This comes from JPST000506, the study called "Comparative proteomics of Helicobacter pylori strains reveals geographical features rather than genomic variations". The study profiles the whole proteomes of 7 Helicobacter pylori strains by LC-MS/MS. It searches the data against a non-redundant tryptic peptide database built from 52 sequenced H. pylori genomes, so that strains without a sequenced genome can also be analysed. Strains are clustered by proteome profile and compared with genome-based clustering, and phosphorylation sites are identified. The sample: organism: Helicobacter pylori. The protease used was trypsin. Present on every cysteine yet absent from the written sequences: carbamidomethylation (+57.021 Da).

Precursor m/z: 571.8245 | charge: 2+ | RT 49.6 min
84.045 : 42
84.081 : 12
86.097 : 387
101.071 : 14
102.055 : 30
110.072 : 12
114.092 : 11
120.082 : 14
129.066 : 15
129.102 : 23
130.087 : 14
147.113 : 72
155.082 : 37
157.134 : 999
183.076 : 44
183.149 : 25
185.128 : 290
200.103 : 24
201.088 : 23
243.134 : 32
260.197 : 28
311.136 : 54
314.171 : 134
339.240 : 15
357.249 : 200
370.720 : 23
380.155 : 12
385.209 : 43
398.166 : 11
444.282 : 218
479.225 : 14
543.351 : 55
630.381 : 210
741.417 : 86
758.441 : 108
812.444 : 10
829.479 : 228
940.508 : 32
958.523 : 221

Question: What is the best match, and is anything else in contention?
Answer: AIEAQSVSPLK (secure, 99%)

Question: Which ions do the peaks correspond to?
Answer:
* 157.134 = a2
* 86.097 = imm(L/I)
* 185.128 = b2
* 829.479 = y8
* 958.523 = y9
* 444.282 = y4
* 630.381 = y6
* 357.249 = y3
* 314.171 = b3
* 758.441 = y7
* 741.417 = y7-NH3
* 147.113 = y1
* 543.351 = y5
* 183.076 = EA-H2O internal
* 385.209 = b4
* 84.045 = imm(E-H2O)
* 940.508 = y9-H2O
* 243.134 = IE internal
* 102.055 = imm(E)
* 260.197 = y2
* 200.103 = AQ internal
* 370.720 = y7-H2O++
* 201.088 = EA internal
* 129.102 = y1-H2O
* 339.240 = y3-H2O
* 101.071 = imm(Q)
* 130.087 = y1-NH3
* 84.081 = imm(K-NH3)
* 812.444 = y8-NH3

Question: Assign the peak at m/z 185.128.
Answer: m/z 185.128: b2, the first 2 residues (AI), charge 1+.

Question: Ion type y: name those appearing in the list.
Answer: y1, y2, y3, y4, y5, y6, y7, y8 and y9.